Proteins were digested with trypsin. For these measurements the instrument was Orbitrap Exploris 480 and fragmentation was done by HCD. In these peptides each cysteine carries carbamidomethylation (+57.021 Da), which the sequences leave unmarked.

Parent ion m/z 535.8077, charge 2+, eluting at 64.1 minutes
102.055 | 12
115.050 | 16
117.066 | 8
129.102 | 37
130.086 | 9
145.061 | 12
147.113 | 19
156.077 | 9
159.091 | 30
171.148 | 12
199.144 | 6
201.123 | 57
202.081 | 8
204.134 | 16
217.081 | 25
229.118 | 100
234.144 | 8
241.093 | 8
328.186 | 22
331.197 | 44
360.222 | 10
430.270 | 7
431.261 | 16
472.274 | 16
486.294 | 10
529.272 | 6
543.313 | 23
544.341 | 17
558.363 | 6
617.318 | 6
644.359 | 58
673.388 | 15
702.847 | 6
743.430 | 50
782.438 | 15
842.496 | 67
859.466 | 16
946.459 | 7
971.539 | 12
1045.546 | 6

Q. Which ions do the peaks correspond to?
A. 147.11: y1 +K, 486.29: y4 +PLE, 543.31: y5 +G, 644.36: y6 +T, 743.43: y7 +V, 842.50: y8 +V, 971.54: y9 +E, 229.12: b2 +VE, 328.19: b3 +V, 129.10: y1-H2O, 130.09: y1-NH3, 201.12: a2, 171.15: internal-VV-CO, 199.14: internal-VV, 102.06: imm E

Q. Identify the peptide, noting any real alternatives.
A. VEVVTGPLEK
Estimated probability: 0.99
Likely interfering peptide: GGSGNSTWWDKVPSK, charge 3, m/z 535.93; its peaks: 115.05: b2, 202.08: b3, 234.14: y2, 331.20: y3, 558.36: y5, 673.39: y6, 859.47: y7, 1045.55: y8